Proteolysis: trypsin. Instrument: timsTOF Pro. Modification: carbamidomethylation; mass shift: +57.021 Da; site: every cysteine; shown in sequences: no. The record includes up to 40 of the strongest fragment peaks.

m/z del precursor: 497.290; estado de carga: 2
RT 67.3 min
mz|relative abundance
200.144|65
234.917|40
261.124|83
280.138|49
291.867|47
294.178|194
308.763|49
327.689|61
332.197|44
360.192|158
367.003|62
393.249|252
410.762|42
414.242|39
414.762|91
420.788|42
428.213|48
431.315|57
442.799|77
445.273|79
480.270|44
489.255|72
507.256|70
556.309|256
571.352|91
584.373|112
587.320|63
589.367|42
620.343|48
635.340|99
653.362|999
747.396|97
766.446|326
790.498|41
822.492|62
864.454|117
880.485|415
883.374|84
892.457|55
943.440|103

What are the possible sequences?
LNIPYVFK
Probability correct: 99%

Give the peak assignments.
294.178 y2 | 393.249 y3 | 556.309 y4 | 653.362 y5 | 766.446 y6 | 880.485 y7 | 261.124 internal-PY | 360.192 internal-PYV | 507.256 internal-PYVF

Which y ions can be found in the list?
y2, y3, y4, y5, y6 and y7.

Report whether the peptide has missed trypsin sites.
None.